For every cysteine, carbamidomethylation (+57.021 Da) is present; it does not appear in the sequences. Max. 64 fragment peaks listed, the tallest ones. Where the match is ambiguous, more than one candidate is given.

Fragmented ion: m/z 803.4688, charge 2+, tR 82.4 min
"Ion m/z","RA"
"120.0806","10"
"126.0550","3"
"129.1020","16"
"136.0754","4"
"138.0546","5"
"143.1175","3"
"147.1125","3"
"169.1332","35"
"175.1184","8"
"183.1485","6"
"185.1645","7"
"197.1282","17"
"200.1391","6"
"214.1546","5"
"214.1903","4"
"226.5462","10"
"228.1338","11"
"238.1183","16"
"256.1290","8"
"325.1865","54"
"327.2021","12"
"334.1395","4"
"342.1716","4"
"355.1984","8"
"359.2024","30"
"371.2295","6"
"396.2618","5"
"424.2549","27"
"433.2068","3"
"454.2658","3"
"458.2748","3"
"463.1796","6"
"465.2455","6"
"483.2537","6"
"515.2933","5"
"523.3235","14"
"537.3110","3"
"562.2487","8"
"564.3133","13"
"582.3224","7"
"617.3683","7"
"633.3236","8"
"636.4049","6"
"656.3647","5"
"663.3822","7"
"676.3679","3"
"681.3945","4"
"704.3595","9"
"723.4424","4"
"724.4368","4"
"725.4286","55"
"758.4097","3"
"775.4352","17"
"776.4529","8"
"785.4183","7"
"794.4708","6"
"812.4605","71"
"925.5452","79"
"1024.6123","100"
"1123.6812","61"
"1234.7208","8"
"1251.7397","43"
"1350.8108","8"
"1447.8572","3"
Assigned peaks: 169.1332 [internal-PV-CO]; 175.1184 [y1]; 197.1282 [internal-PV]; 228.1338 [a3]; 238.1183 [b3-H2O]; 256.1290 [b3]; 325.1865 [internal-PVQ]; 327.2021 [a4]; 342.1716 [y3-NH3]; 355.1984 [b4]; 359.2024 [y3]; 424.2549 [internal-PVQV]; 454.2658 [y9-H2O++]; 458.2748 [y4]; 465.2455 [b5-H2O]; 483.2537 [b5]; 515.2933 [y5]; 523.3235 [internal-PVQVV]; 564.3133 [b6-H2O]; 582.3224 [b6]; 617.3683 [y12-H2O++]; 636.4049 [internal-PVQVVL]; 663.3822 [b7-H2O]; 681.3945 [b7]; 724.4368 [y14++]; 725.4286 [y7]; 794.4708 [b8]; 812.4605 [y8]; 925.5452 [y9]; 1024.6123 [y10]; 1123.6812 [y11]; 1234.7208 [y12-NH3]; 1251.7397 [y12]; 1350.8108 [y13]; 1447.8572 [y14]
Peptide matches:
1. GTPVQVVLSPLGVPSR | very strong
Modified residues: none
Theoretical neutral mass: 1604.9250 Da
Mass error: -1.2 ppm
Intensity explained: 80%
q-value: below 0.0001
From protein: DNA-directed RNA polymerase subunit beta (rpoB, H9UF09)
Residues: 964-979
Neutral mass: 1604.923 Da
Stretches of unproven order: G1-T2, P10-L11, P14-S15

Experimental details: The biological source of the sample is Fervidobacterium pennivorans DSM 9078. Digestion of the proteins employed trypsin. The spectra were recorded on Orbitrap Exploris 480.